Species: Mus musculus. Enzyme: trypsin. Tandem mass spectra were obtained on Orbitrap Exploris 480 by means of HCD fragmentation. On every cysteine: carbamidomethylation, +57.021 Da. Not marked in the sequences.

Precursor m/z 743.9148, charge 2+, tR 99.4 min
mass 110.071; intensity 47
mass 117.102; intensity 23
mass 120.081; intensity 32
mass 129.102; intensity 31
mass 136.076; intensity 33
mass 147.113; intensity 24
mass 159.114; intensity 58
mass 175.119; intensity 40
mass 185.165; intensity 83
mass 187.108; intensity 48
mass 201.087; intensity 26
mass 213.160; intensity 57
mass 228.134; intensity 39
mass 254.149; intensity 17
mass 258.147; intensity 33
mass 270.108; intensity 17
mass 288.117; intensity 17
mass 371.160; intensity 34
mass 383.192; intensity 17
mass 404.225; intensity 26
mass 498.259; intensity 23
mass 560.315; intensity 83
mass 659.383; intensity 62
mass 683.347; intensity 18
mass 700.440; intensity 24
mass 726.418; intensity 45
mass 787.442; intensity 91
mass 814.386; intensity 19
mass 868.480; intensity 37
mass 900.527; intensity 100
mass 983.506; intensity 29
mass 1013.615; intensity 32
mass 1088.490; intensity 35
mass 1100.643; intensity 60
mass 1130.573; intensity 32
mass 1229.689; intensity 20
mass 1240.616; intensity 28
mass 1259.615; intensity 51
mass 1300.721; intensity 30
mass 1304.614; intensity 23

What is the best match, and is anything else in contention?
SVAESLLQVGVTQR
Certainty: near certain, 99%

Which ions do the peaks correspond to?
a2 at 159.11, y1 at 175.12, b2 at 187.11, int(AE) at 201.09, int(QV) at 228.13, b3 at 258.15, int(AES-H2O) at 270.11, int(AES) at 288.12, y3 at 404.23, y5 at 560.32, y6 at 659.38, y7 at 787.44, y8 at 900.53, y9 at 1013.62, y10 at 1100.64, y11 at 1229.69, y12 at 1300.72

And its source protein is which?
Prenylcysteine oxidase 1-like (Pcyox1l, Q8C7K6), residues 190 to 203.

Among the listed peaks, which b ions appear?
b2 and b3.

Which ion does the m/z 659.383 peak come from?
The signal at m/z 659.383 is annotated y6: the last 6 residues (VGVTQR), charge 1+.

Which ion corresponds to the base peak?
m/z 900.527 corresponds to y8, i.e. the last 8 residues (LQVGVTQR), charge 1+.